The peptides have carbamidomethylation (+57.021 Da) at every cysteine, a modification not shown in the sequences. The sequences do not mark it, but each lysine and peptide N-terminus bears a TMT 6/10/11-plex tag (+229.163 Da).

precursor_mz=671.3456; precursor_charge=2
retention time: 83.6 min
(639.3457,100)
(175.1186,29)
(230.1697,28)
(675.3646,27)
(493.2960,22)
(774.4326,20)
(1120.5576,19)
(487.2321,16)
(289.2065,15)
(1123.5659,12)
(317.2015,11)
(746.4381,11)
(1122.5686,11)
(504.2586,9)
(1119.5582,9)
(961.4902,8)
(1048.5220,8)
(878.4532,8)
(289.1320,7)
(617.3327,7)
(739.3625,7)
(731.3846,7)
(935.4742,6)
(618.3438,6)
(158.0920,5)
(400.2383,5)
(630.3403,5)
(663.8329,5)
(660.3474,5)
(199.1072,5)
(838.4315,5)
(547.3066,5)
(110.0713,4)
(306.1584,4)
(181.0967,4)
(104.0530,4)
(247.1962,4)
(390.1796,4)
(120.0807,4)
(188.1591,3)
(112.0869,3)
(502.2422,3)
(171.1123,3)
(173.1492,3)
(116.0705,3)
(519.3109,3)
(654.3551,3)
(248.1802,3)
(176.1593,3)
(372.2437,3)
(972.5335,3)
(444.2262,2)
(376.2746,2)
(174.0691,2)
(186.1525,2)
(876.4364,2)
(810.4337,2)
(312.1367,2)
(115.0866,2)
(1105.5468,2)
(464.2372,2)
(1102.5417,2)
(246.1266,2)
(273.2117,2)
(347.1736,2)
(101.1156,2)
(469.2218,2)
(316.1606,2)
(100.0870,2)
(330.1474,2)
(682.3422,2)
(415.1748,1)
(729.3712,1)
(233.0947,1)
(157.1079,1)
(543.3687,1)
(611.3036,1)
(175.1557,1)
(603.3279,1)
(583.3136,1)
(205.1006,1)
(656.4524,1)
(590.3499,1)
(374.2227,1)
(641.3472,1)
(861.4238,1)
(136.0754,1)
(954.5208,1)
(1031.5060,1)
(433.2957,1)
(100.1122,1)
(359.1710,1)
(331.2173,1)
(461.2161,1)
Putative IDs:
1. SM[Oxidation]FAGVPTMR	near certain
PTMs: oxidation on M2; Elemental formula: C55[13C]4H97N14[15N]O16S2; Precursor error: -1.3 ppm; Intensity explained: 63%; Bonds covered: 8 of 9; Residues the ladder does not order: P7-T8
Assignments:
  175.1186 y1
  306.1584 y2
  504.2586 y4
  603.3279 y5
  660.3474 y6
  731.3846 y7
  878.4532 y8
  317.2015 b1
  464.2372 b2
  611.3036 b3
  682.3422 b4
  739.3625 b5
  838.4315 b6
  157.1079 y1-18
  158.0920 y1-17
  289.1320 y2-17
  390.1796 y3-17
  487.2321 y4-17
  861.4238 y8-17
  961.4902 y9-64
  400.2383 b2-64
  547.3066 b3-64
  618.3438 b4-64
  675.3646 b5-64
  774.4326 b6-64
  972.5335 b8-64
  289.2065 a1
  583.3136 a3
  810.4337 a6
  639.3457 precursor-64^2
  312.1367 internal-PTM-18
  330.1474 internal-PTM
  104.0530 Imm-M
  112.0869 Imm-R-17
  120.0807 Imm-F
  230.1697 intact tag

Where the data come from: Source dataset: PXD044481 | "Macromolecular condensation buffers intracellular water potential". The sample originates from Mus musculus. Experimental condition: material: primary lung fibroblasts; tmt channels: control, hypoosmotic, hyperosmotic, low temperature, high temperature (duplicates) mixed in one run. Proteolysis was carried out with trypsin. Which instrument and fragmentation? Q Exactive and HCD.